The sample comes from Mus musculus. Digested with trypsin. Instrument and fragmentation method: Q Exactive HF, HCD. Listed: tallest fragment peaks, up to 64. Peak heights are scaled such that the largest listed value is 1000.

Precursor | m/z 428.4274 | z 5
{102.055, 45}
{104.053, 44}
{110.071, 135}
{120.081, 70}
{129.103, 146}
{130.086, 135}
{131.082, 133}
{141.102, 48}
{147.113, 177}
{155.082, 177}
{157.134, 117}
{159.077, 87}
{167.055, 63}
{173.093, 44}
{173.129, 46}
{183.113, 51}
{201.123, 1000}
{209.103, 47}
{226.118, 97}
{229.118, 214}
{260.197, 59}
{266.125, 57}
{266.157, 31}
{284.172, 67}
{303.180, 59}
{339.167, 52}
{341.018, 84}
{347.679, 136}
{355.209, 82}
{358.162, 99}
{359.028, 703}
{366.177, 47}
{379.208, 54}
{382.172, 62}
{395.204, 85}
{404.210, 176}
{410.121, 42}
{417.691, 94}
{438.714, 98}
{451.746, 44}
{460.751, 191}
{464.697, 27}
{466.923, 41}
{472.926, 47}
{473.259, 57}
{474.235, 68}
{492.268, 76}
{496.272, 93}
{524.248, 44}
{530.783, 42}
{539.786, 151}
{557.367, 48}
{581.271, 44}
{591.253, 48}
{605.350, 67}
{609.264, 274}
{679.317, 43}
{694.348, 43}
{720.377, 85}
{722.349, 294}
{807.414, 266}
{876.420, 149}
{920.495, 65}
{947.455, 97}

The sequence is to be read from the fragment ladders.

In neutral form, the 5+ precursor at m/z 428.4274 has a mass of 2137.101 Da.

y ladder, starting at 19.018 for water plus a proton, read from the C-terminus:
y1 147.113: +128.095 = K
y2 284.172: +137.059 = H
y3 355.209: +71.037 = A
y4 492.268: +137.059 = H
y5 605.350: +113.082 = L/I
y6 720.377: +115.027 = D
y7 807.414: +87.037 = S
y8 920.495: +113.081 = L/I
From the final y ion to the full peptide (MH+): 1217.61 = a gap (residues unknown)

From a start of one proton (1.007), the b ions read from the N-terminal end:
b? 266.125: +265.118 = tentatively H + Q, order unknown
b? 379.208: +113.083 = L/I
b? 609.264: +230.056 = a gap consistent with D + D
b? 722.349: +113.085 = L/I
b? 876.420: +154.071 = tentatively G + P, order unknown
b? 947.455: +71.035 = A

b 947.455 plus y 920.495 differs from the neutral mass plus two protons by 271.17 = a gap (residues unknown)

Result: [gap 265.118]L[gap 230.056]L[gap 154.071]A[gap 271.17]LSDLHAHK, incomplete where a mass is shown. L stands for leucine or isoleucine, which have the same mass.

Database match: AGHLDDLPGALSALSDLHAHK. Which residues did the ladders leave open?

- AGH: calculated 265.117, observed 265.118
- DD: calculated 230.054, observed 230.056
- PG: calculated 154.074, observed 154.071
- LSA: calculated 271.153, observed 271.17
The whole peptide comes to 2137.092 Da, against 2137.101 measured.

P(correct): 99%
Ion assignments:
110.07: imm. H
129.10: y1-H2O
130.09: y1-NH3
131.08: internal SA-CO
147.11: y1
155.08: internal PG
159.08: internal SA
173.13: internal LS-CO
183.11: internal LS-H2O
201.12: internal LS
209.10: internal HA
226.12: internal PGA
229.12: internal LD
266.13: b3
284.17: y2
303.18: y5^2
355.21: y3
366.18: internal HLD
379.21: b4
395.20: y7-H2O^2
404.21: y7^2
438.71: b9^2
451.75: y8-H2O^2
460.75: y8^2
472.93: y14^3
473.26: y14^3 13C
474.24: b10^2
492.27: y4
496.27: y9^2
539.79: y10^2
581.27: a6
591.25: b6-H2O
605.35: y5
609.26: b6
694.35: a7
720.38: y6
722.35: b7
807.41: y7
876.42: b9
920.50: y8
947.46: b10